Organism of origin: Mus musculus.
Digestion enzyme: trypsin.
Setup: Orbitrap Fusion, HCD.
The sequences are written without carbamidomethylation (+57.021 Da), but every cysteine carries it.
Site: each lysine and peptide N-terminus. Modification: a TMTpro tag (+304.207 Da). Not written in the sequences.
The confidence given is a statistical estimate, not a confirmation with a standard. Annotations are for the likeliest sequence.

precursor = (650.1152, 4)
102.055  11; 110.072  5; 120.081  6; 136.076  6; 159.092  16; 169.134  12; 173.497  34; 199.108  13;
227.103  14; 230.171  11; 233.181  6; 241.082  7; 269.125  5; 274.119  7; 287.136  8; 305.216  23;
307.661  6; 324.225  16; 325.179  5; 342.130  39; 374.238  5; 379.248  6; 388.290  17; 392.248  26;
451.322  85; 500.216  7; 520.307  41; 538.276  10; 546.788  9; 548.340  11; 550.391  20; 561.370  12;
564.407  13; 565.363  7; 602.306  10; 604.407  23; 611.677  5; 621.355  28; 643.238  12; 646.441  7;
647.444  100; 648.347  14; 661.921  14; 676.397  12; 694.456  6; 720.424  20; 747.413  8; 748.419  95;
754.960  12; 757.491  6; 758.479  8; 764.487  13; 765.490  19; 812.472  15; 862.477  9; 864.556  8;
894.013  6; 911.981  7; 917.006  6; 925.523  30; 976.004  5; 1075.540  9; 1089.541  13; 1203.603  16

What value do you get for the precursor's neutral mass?
Computed: 2596.432 Da. Method: (m/z − 1.00728) × 4.

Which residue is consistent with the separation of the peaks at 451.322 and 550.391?
Observed difference: 99.069. Matching residue: valine (V). Residue mass: 99.068.

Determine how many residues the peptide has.
Residues: 14.

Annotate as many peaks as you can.
102.055 Imm-E, 159.092 Imm-W, 199.108 PE-CO internal, 227.103 PE internal, 305.216 tag ion, 324.225 y3++, 342.130 PED internal, 392.248 b1, 451.322 y1, 520.307 b2, 548.340 DK internal, 550.391 y2, 561.370 KQ internal, 604.407 y5++, 621.355 a3, 643.238 PEDWD internal, 647.444 y3, 661.921 y6++, 676.397 DKQ internal, 720.424 a4, 748.419 b4, 754.960 y7++, 757.491 y4-H2O, 758.479 y4-NH3, 812.472 y8++, 862.477 WDKQ internal, 911.981 b10++, 917.006 y10-NH3++, 925.523 y10++, 976.004 b11++, 1075.540 PEDWDK internal, 1089.541 b7

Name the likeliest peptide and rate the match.
SQEVPEDWDKQPVK
P(correct): 99%
Runners-up: none

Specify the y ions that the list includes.
y1, y2, y3, y5, y6, y7, y8 and y10.

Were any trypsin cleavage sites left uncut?
missed=1; after K10.